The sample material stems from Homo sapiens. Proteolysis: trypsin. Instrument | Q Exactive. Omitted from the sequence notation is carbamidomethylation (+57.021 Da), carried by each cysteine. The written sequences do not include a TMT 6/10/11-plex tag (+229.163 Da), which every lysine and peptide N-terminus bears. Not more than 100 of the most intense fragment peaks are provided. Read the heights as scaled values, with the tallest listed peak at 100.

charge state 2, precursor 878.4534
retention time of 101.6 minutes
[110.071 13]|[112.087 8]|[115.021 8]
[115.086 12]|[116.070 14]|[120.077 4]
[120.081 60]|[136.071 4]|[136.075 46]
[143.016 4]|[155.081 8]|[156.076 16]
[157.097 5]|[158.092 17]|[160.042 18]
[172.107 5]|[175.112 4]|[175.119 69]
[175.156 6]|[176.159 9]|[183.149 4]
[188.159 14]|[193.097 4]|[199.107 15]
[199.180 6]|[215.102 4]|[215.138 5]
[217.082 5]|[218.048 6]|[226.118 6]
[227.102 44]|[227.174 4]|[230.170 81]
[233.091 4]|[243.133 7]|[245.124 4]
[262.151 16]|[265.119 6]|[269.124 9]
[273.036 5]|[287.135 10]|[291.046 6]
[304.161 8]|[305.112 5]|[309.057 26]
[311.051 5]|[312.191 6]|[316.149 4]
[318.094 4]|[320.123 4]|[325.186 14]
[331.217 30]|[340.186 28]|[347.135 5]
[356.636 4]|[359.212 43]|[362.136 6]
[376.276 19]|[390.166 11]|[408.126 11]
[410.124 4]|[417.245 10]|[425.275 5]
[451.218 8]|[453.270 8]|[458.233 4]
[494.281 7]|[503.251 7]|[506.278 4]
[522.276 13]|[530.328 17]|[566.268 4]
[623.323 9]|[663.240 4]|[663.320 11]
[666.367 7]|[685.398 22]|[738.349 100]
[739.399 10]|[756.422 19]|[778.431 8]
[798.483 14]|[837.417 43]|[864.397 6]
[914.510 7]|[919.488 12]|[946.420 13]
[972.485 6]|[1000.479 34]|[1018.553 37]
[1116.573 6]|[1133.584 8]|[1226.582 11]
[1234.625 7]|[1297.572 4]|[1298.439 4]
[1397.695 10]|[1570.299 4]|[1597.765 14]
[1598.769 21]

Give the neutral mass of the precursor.
In daltons, 1754.892, from (m/z − 1.00728) × 2.

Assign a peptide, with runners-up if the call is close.
1. EYTDVYPEIIER | firm

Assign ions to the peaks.
imm R-NH3 (112.087), imm Y (136.075), y1-NH3 (158.092), y1 (175.119), internal-PE-CO (199.107), internal-II-CO (199.180), internal-DV (215.102), internal-EI-CO (215.138), internal-TD (217.082), internal-PE (227.102), internal-II (227.174), cleaved tag (230.170), internal-EI (243.133), internal-YT (265.119), y2-NH3 (287.135), y2 (304.161), internal-TDV (316.149), a1 (331.217), internal-PEI (340.186), b1 (359.212), internal-YPE (390.166), y3 (417.245), internal-PEII (453.270), a2 (494.281), internal-YPEI (503.251), b2 (522.276), y4 (530.328), b3 (623.323), b4 (738.349), y6-NH3 (739.399), y6 (756.422), b5 (837.417), y7 (919.488), a6 (972.485), b6 (1000.479), y8 (1018.553), y9 (1133.584), b8 (1226.582), y10 (1234.625), y11 (1397.695)

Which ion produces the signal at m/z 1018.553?
m/z 1018.553 is labelled y8, which refers to the last 8 residues (VYPEIIER), charge 1+.

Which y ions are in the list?
y1, y2, y3, y4, y6, y7, y8, y9, y10 and y11.

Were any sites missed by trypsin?
None were missed.